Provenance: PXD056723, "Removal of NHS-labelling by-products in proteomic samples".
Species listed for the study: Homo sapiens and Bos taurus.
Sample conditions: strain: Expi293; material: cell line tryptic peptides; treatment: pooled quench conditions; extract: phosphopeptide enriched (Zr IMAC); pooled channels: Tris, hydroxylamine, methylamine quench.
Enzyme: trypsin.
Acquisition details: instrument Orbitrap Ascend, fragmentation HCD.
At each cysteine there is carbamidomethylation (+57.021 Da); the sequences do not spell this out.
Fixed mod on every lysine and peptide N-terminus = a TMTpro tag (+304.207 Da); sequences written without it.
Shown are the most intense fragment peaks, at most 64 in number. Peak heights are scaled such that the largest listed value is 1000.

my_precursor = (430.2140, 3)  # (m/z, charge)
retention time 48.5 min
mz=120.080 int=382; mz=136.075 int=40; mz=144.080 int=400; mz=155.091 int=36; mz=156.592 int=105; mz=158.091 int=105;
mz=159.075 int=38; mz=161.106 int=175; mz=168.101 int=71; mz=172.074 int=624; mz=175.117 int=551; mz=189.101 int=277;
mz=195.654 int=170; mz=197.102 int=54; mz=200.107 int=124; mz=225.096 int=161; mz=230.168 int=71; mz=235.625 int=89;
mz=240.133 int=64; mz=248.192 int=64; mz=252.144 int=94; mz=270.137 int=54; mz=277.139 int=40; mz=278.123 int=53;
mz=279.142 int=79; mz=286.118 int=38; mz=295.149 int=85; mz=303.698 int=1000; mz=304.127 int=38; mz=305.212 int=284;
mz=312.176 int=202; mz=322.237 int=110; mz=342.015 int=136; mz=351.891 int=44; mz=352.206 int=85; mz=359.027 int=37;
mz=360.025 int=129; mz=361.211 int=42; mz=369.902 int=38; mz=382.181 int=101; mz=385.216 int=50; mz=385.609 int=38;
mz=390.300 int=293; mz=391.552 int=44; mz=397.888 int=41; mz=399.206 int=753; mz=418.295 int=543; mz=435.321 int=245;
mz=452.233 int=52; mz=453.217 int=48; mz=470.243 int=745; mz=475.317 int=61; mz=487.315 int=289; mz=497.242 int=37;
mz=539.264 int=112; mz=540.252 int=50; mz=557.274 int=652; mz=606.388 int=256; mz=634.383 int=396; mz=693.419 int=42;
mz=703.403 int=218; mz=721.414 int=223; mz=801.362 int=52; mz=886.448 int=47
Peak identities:
175.12 → y1 +R
312.18 → y2 +H
156.59 → y2^2+
399.21 → y3 +S
200.11 → y3^2+
470.24 → y4 +A
235.63 → y4^2+
557.27 → y5 +S
279.14 → y5^2+
418.30 → b1 +I
158.09 → y1-NH3
295.15 → y2-NH3
382.18 → y3-NH3
452.23 → y4-H2O
453.22 → y4-NH3
539.26 → y5-H2O
540.25 → y5-NH3
270.14 → y5-H2O^2+
487.32 → b2-H3PO4
634.38 → b3-H3PO4
721.41 → b4-H3PO4
390.30 → a1
159.08 → internal SA
197.10 → internal SH-CO
225.10 → internal SH
120.08 → F immonium
305.21 → cleaved tag
Hits:
  IS[Phospho]FSASHR | firm, 99%
Modifications: phosphorylation on S2
Elemental formula: C47[13C]7H87N14[15N]2O18P
Calculated mass: 1287.6297 Da
Error: -7.4 ppm
Matched intensity: 57%
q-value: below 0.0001
Protein: 6-pyruvoyl tetrahydrobiopterin synthase (PTS, Q03393)
Taxon: Homo sapiens